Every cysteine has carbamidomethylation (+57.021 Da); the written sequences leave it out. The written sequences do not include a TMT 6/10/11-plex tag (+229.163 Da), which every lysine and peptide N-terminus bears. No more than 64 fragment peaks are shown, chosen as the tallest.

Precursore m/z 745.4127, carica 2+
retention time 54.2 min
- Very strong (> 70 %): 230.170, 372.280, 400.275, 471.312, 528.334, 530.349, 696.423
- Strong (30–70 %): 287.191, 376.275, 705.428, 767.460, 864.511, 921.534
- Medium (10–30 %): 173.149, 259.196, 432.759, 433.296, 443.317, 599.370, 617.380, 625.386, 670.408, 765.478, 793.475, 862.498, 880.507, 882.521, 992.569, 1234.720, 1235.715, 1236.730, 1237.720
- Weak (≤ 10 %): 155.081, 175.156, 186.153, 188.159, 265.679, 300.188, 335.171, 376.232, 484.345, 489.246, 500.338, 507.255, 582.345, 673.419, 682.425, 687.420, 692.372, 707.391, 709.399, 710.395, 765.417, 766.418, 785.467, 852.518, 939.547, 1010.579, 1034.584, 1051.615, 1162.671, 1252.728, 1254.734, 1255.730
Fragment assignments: 528.33 is b(4); 230.17 is tag ion; 530.35 is y(3); 696.42 is parent-H3PO4²⁺; 471.31 is b(3); 372.28 is a(2); 400.28 is b(2); 287.19 is b(1); 864.51 is y(7)-H3PO4; 921.53 is y(8)-H3PO4; 376.28 is y(1); 767.46 is y(6)-H3PO4; 862.50 is b(8)-H3PO4; 599.37 is y(4)-H3PO4; 443.32 is a(3); 625.39 is b(5); 670.41 is y(5)-H3PO4; 793.48 is b(7); 992.57 is y(9)-H3PO4; 259.20 is a(1); 765.48 is a(7); 433.30 is y(2); 432.76 is y(7)-H3PO4²⁺; 500.34 is a(4); 155.08 is internal GP
What it could be:
1. GLAGPPAS[Phospho]PGK, confident
Calculated monoisotopic mass: 1488.8107 Da
Explained intensity: 76%
Cleavages seen: 9 of 10
Species: Homo sapiens
Observed mass: 1488.811 Da
Residues whose order the peaks leave open: P6-A7

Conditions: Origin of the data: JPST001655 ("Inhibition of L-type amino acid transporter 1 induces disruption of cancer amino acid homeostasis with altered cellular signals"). Species sampled: Homo sapiens. Sample details: material: biliary tract cancer cells; strain: KKU-100; time: 15 min; extract: Fe(III)-IMAC phosphopeptide enrichment. Protease used: trypsin. Instrument: Q Exactive.